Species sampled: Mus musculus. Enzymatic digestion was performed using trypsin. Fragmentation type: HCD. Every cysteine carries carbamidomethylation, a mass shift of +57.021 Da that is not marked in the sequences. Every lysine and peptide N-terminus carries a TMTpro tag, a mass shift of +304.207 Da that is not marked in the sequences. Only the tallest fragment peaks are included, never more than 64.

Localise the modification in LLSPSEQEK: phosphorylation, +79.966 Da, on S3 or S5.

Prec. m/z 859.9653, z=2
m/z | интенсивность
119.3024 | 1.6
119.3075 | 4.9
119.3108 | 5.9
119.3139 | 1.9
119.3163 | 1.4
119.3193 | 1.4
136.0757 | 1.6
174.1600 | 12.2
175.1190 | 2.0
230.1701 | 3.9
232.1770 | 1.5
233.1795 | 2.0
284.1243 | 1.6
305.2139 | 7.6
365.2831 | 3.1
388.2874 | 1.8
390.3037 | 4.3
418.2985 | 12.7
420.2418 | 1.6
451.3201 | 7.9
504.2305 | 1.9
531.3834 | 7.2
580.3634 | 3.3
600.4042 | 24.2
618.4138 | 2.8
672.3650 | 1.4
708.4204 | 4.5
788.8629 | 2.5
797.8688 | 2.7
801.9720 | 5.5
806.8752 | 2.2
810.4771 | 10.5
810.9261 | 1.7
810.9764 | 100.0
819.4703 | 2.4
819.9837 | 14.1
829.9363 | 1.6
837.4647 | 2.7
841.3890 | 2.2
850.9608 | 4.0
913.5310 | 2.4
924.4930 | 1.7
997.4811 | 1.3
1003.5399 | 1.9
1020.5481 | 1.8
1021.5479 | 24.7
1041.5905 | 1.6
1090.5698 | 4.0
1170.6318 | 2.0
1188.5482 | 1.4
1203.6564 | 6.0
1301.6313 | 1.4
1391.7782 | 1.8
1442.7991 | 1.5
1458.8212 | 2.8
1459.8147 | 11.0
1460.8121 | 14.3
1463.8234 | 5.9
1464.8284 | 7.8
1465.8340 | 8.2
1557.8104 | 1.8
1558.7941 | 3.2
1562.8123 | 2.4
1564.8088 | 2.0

Site assignment: S3 (LLS(+79.97)PSEQEK). For y5 at 924.4930 and y6 at 1021.5479, S3 gives a match and placement on S5 gives none.

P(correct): 99%
Annotation:
| m/z | ion |
|---|---|
| 305.21 | intact tag |
| 390.30 | a1 |
| 418.30 | b1 |
| 451.32 | y1 |
| 531.38 | b2 |
| 580.36 | y2 |
| 600.40 | b3-H3PO4 |
| 708.42 | y3 |
| 810.98 | prec-H3PO4 2+ |
| 837.46 | y4 |
| 850.96 | prec-H2O 2+ |
| 913.53 | b6-H3PO4 |
| 924.49 | y5 |
| 1003.54 | y6-H2O |
| 1021.55 | y6 |
| 1041.59 | b7-H3PO4 |
| 1090.57 | y7-H3PO4 |
| 1170.63 | b8-H3PO4 |
| 1188.55 | y7 |
| 1203.66 | y8-H3PO4 |
| 1301.63 | y8 |